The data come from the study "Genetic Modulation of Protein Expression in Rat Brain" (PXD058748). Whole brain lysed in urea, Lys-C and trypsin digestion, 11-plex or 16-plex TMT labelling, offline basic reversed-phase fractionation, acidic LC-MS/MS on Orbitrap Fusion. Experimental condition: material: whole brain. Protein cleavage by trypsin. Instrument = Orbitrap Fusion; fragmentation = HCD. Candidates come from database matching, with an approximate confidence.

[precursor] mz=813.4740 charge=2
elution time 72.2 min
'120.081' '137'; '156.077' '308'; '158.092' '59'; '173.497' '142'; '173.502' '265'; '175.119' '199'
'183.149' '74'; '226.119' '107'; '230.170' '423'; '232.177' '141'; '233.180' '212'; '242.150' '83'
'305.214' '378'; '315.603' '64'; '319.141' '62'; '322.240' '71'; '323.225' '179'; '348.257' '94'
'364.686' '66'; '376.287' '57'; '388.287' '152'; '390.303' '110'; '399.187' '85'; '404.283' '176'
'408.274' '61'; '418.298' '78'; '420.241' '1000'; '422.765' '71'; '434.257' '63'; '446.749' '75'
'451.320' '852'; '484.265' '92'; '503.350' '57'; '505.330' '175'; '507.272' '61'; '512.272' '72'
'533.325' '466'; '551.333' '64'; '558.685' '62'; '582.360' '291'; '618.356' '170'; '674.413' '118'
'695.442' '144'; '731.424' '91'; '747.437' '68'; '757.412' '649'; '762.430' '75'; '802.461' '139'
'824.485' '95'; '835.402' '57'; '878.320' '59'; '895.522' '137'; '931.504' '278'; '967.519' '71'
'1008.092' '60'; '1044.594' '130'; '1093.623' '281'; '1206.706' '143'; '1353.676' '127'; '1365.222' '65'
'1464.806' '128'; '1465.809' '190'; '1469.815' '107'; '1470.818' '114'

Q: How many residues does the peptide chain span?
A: Peptide length = 9 residues.

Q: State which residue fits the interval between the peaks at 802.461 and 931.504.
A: They sit 129.043 apart, and that matches glutamate (E) (residue mass 129.043).

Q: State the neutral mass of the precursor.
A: Computed: 1624.933 Da. Method: (m/z − 1.00728) × 2.

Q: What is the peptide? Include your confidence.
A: [TMTpro]-DLPTAELMK[TMTpro] 99%

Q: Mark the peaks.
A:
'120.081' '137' n/a; '156.077' '308' n/a; '158.092' '59' n/a; '173.497' '142' n/a; '173.502' '265' n/a; '175.119' '199' n/a
'183.149' '74' n/a; '226.119' '107' n/a; '230.170' '423' n/a; '232.177' '141' n/a; '233.180' '212' n/a; '242.150' '83' n/a
'305.214' '378' tag ion; '315.603' '64' n/a; '319.141' '62' n/a; '322.240' '71' n/a; '323.225' '179' n/a; '348.257' '94' n/a
'364.686' '66' n/a; '376.287' '57' n/a; '388.287' '152' n/a; '390.303' '110' n/a; '399.187' '85' internal PTAE; '404.283' '176' n/a
'408.274' '61' n/a; '418.298' '78' n/a; '420.241' '1000' b1; '422.765' '71' n/a; '434.257' '63' n/a; '446.749' '75' n/a
'451.320' '852' y1; '484.265' '92' n/a; '503.350' '57' n/a; '505.330' '175' a2; '507.272' '61' n/a; '512.272' '72' internal PTAEL
'533.325' '466' b2; '551.333' '64' n/a; '558.685' '62' n/a; '582.360' '291' y2; '618.356' '170' n/a; '674.413' '118' n/a
'695.442' '144' y3; '731.424' '91' b4; '747.437' '68' n/a; '757.412' '649' n/a; '762.430' '75' n/a; '802.461' '139' b5
'824.485' '95' y4; '835.402' '57' n/a; '878.320' '59' n/a; '895.522' '137' y5; '931.504' '278' b6; '967.519' '71' n/a
'1008.092' '60' n/a; '1044.594' '130' b7; '1093.623' '281' y7; '1206.706' '143' y8; '1353.676' '127' n/a; '1365.222' '65' n/a
'1464.806' '128' n/a; '1465.809' '190' n/a; '1469.815' '107' n/a; '1470.818' '114' n/a

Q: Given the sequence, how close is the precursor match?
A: The expected m/z is 813.4750, making the error -1.3 ppm.